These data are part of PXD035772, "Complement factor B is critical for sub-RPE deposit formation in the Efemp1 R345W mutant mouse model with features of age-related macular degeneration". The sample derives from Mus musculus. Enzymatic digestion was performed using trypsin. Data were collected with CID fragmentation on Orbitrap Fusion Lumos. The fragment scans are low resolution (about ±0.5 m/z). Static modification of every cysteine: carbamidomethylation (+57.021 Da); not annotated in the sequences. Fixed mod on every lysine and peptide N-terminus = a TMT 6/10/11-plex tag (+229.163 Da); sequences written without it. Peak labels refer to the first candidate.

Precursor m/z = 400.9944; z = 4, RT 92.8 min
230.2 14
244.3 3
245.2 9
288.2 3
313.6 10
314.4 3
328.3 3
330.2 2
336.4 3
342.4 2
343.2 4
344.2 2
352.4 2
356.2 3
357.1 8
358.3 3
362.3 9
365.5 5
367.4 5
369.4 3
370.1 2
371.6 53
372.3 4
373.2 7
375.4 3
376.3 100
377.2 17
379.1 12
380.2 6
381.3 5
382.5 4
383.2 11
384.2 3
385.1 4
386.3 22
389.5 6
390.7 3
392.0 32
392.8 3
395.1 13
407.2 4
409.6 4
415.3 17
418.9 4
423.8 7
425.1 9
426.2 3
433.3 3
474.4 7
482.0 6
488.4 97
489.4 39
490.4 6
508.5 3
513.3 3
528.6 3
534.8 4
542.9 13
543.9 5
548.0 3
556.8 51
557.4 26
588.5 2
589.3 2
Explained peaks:
- 376.3: y1+ +K
- 245.2: y2++ +L
- 386.3: b1+ +R
- 488.4: b6++
- 556.8: b7++ +H
- 371.6: b7+++
- 377.2: y1+ M+1
Best match: REAFLEHLK
Estimated confidence: 0.98
Modifications: only the fixed ones | Chemical formula: C68[13C]8H123N17[15N]2O18 | Calculated mass: 1599.9503 Da | Precursor error: -1.1 ppm | Intensity explained: 48% | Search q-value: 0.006 | Precursor neutral mass: 1599.948 Da